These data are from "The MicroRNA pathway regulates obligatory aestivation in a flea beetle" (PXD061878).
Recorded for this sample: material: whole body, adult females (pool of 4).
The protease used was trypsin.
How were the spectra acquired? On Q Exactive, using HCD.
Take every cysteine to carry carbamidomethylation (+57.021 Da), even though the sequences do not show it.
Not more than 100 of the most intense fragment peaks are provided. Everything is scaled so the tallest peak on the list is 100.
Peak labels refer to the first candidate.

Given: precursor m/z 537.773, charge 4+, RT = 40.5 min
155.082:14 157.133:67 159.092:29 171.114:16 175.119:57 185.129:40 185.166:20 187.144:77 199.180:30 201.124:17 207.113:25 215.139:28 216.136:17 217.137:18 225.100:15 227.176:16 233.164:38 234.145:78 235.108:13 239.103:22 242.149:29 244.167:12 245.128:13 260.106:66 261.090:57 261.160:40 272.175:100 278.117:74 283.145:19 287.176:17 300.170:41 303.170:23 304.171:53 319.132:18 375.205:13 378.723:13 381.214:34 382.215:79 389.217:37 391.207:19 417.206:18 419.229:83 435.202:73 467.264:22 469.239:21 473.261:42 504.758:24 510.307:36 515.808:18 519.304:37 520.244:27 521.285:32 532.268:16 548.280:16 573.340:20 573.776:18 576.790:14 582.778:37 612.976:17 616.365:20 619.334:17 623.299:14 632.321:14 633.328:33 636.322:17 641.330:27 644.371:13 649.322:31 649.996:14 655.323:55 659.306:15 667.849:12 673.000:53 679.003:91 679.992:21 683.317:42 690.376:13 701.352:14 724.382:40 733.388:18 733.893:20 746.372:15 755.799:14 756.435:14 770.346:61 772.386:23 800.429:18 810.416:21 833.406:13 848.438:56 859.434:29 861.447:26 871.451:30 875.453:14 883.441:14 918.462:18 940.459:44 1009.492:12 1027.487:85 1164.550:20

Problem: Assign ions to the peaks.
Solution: a2+ at 157.133, y1+ at 175.119, b2+ at 185.129, b3+ at 242.149, b5-H2O+ at 382.215, y3+ at 435.202, y10-H2O++ at 573.776, y10++ at 582.778, y11-H2O++ at 623.299, y11++ at 632.321, b13++ at 633.328, y17+++ at 636.322, y18+++ at 655.323, y19+++ at 679.003, y5+ at 683.317, b15-H2O++ at 724.382, b15++ at 733.388, b15++ isotope at 733.893, y13++ at 746.372, y6+ at 770.346, b8+ at 772.386, y14++ at 810.416, b17-H2O++ at 848.438, y7+ at 883.441, y16++ at 918.462, y8+ at 940.459, y9-H2O+ at 1009.492, y9+ at 1027.487, y10+ at 1164.550

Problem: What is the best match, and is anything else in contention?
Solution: IAGASEKDIVHSGLSFTMER (high)

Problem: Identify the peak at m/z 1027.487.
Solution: The signal at m/z 1027.487 corresponds to y9+, namely the last 9 residues (SGLSFTMER), charge 1+.

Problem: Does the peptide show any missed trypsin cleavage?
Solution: n = 1; after K7.

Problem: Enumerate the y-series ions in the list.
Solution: y1, y3, y5, y6, y7, y8, y9, y10, y11, y13, y14, y16, y17, y18 and y19.